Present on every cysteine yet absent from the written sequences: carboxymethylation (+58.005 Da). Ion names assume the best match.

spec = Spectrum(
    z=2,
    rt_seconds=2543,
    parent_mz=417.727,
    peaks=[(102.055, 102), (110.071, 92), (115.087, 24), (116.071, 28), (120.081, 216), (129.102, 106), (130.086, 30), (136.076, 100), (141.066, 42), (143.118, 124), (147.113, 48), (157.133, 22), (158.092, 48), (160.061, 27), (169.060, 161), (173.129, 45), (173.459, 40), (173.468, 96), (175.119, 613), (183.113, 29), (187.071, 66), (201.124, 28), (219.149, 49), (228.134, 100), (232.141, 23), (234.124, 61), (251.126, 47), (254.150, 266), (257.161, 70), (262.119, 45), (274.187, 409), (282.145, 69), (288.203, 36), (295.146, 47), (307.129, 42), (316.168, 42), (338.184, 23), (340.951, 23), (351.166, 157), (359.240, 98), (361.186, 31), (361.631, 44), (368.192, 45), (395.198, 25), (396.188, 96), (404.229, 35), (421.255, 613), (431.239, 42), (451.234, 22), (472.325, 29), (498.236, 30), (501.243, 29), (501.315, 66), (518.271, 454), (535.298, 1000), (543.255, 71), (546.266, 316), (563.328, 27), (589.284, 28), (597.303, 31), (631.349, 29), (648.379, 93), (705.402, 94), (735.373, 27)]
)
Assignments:
  102.055 a1
  120.081 imm. F
  158.092 y1-NH3
  169.060 b2-H2O
  175.119 y1
  187.071 b2
  228.134 int. IN
  234.124 int. NF-CO
  257.161 y2-NH3
  262.119 int. NF
  274.187 y2
  282.145 b3-H2O
  361.186 int. NFV
  396.188 b4-H2O
  404.229 y3-NH3
  421.255 y3
  518.271 y4-NH3
  535.298 y4
  543.255 b5-H2O
  631.349 y5-NH3
  648.379 y5
  705.402 y6
Assignment: EGINFVR
Probability correct: 0.99
Modified residues: none | Chemical formula: C37H59N11O11 | Intensity explained: 64% | Bonds covered: 6 of 6 | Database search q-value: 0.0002 | Observed mass: 833.439 Da

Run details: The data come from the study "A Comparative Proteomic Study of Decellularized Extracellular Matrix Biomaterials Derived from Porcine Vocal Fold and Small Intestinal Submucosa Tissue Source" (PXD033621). Sample species: Sus scrofa. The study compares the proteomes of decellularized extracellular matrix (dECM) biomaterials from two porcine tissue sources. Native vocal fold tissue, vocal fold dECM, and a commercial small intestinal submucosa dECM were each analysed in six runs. Recorded for this sample: material: vocal fold; treatment: native (not decellularized). The enzyme used for digestion was trypsin. Recorded on Orbitrap Fusion.